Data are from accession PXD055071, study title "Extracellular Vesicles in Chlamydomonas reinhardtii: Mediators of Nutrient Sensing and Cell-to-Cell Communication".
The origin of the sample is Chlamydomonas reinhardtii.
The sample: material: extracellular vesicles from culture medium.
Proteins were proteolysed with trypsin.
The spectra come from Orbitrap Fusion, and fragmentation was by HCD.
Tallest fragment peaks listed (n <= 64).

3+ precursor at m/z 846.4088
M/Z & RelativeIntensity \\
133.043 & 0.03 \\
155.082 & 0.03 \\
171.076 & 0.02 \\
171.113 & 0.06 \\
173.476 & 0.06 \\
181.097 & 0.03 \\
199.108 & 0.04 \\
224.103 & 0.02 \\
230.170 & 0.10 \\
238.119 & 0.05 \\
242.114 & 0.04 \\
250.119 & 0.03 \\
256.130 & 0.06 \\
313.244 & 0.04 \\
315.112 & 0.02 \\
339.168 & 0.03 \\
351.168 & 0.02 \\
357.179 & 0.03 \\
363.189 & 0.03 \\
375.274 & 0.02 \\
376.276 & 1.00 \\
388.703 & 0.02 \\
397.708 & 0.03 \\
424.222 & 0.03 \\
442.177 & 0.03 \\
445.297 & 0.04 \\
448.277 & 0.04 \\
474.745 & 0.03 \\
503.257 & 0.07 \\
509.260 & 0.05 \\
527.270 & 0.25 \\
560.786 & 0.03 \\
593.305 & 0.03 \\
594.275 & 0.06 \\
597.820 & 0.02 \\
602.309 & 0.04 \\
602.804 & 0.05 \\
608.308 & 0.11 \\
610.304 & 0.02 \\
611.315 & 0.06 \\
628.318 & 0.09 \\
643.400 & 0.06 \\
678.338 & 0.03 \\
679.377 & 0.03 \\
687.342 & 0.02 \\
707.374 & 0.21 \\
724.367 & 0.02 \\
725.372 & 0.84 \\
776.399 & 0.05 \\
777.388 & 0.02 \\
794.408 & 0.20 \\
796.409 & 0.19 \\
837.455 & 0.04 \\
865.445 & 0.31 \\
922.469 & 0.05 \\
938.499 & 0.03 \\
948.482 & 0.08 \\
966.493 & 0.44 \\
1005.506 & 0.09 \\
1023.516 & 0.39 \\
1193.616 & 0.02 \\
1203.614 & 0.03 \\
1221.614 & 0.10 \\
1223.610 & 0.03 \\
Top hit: (+229.16)-FAC(+57.02)VSATGPTC(+57.02)TASTAPTC(+47.98)K(+229.16) (confidence 0.90)
Mods: a TMT 6/10/11-plex tag on the N-terminus, carbamidomethylation on C3, carbamidomethylation on C11, trioxidation on C19 and a TMT 6/10/11-plex tag on K20; Formula: C99[13C]8H175N25[15N]2O37S3; Monoisotopic mass: 2536.2013 Da; From protein: Uncharacterized protein (CHLRE_09g392867v5, A0A2K3DCH9); Species: Chlamydomonas reinhardtii; Neutral mass: 2536.205 Da; Residues the ladder does not order: F1-A2, P9-T10, C11-T15
Assigned peaks: y1 +K(+229.16) = 376.276 | y2 +C(+47.98) = 527.270 | y3 +T = 628.318 | y4 +P = 725.372 | y4++ = 363.189 | y5 +A = 796.409 | b2 +(+229.16)-FA = 448.277 | b3 +C(+57.02) = 608.308 | b4 +V = 707.374 | b5 +S = 794.408 | b6 +A = 865.445 | b7 +T = 966.493 | b8 +G = 1023.516 | b10 +PT = 1221.614 | y2-H2O = 509.260 | y3-H2O = 610.304 | b5-H2O = 776.399 | b7-H2O = 948.482 | b8-H2O = 1005.506 | b10-H2O = 1203.614 | a4 = 679.377 | a6 = 837.455 | a7 = 938.499 | a10 = 1193.616 | GP internal = 155.082 | PT-CO internal = 171.113 | PT-H2O internal = 181.097 | PT internal = 199.108 | TGP-H2O internal = 238.119 | TGP internal = 256.130 | TGPT internal = 357.179 | imm C(cam) = 133.043 | tag ion = 230.170